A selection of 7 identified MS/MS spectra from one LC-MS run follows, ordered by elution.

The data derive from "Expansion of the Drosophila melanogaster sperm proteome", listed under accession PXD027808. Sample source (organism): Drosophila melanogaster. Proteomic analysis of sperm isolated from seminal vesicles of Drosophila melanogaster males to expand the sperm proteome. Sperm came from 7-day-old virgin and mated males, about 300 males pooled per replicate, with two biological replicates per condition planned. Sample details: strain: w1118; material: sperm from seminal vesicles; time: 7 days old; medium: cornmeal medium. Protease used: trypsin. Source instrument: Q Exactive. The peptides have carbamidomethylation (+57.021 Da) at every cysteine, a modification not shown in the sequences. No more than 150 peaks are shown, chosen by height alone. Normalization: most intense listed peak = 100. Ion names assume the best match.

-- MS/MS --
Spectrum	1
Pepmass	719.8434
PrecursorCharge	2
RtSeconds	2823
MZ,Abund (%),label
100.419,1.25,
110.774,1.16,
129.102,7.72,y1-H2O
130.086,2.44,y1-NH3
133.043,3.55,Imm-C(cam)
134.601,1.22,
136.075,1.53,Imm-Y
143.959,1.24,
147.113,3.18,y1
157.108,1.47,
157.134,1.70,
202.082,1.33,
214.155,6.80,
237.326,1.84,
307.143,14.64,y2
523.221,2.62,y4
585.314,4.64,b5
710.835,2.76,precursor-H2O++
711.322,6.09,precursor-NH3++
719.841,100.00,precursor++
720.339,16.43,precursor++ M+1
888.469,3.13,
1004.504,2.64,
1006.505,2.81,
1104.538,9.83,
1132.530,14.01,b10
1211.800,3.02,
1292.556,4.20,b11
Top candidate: RPAPYPSFSECK
Reliability: probable, 90%
Theoretical neutral mass: 1437.6711 Da; Order not fixed by the main ion series: R1-Y5, P6-F8, S9-E10

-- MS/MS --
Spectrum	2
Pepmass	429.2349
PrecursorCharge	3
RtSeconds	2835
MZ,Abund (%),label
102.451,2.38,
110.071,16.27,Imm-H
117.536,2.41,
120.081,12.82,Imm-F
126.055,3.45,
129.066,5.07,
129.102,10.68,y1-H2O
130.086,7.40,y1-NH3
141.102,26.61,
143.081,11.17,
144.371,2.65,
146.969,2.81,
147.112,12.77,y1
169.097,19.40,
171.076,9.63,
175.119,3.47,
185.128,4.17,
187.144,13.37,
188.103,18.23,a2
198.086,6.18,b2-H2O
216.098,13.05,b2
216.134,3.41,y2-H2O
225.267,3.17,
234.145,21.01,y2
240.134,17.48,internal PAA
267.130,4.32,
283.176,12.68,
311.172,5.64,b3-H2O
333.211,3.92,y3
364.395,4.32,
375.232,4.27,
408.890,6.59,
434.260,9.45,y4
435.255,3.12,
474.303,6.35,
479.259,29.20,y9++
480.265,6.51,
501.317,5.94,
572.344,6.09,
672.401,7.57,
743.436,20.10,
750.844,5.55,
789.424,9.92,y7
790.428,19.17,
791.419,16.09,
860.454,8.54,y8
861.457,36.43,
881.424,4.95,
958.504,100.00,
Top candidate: NTLPAAFHTVSK
Reliability: confident, 99%
Theoretical neutral mass: 1284.6826 Da; Order not fixed by the main ion series: N1-T2, A6-H8

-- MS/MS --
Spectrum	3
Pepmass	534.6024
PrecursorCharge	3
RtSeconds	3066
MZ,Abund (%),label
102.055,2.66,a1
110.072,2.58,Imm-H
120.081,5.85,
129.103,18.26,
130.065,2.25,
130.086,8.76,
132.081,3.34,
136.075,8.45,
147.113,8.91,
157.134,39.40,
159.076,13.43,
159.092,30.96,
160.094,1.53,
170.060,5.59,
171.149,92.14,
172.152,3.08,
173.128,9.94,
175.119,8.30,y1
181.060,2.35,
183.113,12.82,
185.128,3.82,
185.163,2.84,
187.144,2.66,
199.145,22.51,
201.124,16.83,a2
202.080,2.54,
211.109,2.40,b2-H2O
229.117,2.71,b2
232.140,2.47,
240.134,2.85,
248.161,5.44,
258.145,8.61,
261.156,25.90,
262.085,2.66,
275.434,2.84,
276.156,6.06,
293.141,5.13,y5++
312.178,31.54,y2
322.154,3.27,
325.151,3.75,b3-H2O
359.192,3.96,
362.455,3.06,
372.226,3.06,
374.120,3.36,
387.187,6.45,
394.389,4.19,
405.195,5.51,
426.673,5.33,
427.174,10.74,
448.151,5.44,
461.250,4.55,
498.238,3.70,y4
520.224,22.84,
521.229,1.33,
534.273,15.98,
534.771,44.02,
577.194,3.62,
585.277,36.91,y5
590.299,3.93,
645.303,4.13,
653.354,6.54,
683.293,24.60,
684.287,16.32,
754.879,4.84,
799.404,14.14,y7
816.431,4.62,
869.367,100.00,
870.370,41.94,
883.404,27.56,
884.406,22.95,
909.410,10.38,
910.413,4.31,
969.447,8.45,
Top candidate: EVNM(+15.99)LTVTLSADHR
Reliability: probable, 90%
Theoretical neutral mass: 1600.7879 Da; Order not fixed by the main ion series: E1-V2, N3-V7, T8-L9, A11-D12

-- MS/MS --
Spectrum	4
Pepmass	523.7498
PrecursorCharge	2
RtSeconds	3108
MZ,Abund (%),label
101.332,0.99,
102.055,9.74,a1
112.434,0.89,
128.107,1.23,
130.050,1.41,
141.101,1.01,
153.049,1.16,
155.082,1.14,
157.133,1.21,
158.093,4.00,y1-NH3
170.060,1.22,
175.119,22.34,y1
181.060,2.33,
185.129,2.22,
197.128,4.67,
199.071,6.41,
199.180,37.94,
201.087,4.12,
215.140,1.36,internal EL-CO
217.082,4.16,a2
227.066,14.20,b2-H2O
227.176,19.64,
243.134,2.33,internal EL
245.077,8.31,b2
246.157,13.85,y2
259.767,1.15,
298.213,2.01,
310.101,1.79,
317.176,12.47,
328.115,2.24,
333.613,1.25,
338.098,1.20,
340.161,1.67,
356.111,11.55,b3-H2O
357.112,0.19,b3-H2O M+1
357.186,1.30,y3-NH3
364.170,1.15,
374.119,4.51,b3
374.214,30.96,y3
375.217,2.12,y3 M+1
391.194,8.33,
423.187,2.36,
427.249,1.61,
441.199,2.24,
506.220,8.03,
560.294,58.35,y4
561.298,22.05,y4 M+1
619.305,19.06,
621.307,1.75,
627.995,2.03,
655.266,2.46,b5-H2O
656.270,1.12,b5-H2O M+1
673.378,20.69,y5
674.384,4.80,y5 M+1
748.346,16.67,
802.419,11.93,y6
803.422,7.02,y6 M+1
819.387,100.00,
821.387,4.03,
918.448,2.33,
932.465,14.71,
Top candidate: EDELWQAR
Reliability: confident, 99%
Theoretical neutral mass: 1045.4829 Da; Order not fixed by the main ion series: E1-D2
Probably mixed in: ILAELDTDR/2 at m/z 523.28, with b2 227.18, b3 298.21, y3 391.19, y4 506.22, y5 619.31, y6 748.35, y7 819.39, y8 932.47

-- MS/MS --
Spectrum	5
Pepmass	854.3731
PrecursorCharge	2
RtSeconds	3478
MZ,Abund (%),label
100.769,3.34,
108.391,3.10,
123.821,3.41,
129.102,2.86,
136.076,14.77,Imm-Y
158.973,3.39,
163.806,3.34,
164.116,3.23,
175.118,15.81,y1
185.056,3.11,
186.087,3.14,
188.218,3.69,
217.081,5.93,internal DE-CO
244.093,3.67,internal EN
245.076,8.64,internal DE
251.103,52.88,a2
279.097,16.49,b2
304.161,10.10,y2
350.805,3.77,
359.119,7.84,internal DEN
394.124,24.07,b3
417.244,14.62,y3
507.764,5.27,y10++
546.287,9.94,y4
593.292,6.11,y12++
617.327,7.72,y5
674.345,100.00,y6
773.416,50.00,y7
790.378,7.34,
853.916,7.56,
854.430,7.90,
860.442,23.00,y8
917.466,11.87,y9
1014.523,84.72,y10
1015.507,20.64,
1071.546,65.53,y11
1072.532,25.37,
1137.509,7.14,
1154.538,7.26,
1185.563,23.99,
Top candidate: DYDENGPGSVGAELER
Reliability: confident, 99%
Theoretical neutral mass: 1706.7384 Da; Order not fixed by the main ion series: D1-Y2

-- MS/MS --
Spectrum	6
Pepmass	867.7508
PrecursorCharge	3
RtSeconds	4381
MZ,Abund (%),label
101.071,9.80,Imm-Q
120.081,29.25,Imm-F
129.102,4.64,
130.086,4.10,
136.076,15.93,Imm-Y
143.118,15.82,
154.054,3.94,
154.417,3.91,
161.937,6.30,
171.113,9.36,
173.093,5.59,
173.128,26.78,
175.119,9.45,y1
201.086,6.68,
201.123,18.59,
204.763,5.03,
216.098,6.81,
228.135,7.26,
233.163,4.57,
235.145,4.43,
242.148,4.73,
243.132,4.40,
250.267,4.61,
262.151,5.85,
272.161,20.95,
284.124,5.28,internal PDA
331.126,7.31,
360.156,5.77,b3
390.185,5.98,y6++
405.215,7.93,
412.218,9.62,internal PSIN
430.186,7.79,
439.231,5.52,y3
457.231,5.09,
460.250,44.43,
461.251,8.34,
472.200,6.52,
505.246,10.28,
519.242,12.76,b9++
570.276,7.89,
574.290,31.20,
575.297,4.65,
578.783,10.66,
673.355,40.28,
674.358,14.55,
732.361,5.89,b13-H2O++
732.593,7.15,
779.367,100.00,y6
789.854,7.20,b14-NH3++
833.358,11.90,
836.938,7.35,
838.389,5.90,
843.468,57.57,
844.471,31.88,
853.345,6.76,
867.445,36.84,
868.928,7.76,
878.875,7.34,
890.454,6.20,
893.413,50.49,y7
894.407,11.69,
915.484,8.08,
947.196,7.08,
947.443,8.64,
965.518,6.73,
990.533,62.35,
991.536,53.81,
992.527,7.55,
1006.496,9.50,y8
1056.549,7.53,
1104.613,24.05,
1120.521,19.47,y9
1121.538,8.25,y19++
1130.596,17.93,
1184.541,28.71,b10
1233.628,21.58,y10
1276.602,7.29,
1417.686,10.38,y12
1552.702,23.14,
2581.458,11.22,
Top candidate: FPDAINHQNFPSINLNPNETYR
Reliability: probable, 90%
Theoretical neutral mass: 2600.2408 Da; Order not fixed by the main ion series: F1-D3, A4-N9, P11-S12, P17-E19, T20-Y21
Probably mixed in: AVTNDELFGIVNPSTR/2 at m/z 866.95, with b2 171.11, b3 272.16, y4 460.25, y5 574.29, y8 843.47, b9 947.44, y9 990.53

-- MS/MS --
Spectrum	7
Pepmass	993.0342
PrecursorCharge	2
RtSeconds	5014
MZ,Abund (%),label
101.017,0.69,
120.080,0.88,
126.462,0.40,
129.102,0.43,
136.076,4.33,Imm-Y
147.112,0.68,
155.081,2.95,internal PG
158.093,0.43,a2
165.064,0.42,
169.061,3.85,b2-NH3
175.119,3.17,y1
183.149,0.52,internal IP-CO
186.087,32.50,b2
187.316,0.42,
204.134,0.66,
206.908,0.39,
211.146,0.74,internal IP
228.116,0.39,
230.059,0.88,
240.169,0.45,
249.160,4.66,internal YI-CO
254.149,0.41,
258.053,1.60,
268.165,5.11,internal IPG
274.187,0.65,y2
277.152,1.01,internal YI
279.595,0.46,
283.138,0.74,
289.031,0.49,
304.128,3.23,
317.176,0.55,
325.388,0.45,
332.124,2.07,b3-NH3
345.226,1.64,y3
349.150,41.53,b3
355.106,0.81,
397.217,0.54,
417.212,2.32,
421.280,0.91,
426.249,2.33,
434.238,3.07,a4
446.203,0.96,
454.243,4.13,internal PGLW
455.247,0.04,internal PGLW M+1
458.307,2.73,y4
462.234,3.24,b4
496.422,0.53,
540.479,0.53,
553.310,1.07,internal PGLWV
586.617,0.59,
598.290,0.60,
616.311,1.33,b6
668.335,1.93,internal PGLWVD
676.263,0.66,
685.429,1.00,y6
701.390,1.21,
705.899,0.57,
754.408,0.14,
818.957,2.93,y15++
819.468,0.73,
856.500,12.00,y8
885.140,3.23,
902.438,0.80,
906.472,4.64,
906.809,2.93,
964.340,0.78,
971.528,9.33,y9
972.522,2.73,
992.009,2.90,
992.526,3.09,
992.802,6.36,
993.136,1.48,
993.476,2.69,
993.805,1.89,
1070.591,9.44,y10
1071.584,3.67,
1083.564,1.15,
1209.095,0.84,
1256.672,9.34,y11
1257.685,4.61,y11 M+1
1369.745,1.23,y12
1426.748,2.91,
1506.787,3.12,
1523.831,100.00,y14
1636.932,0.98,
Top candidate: GQYIPGLWVDGNQVLAVR
Reliability: confident, 99%
Theoretical neutral mass: 1984.0530 Da; Order not fixed by the main ion series: G1-Q2, P5-G6, G11-N12, Q13-V14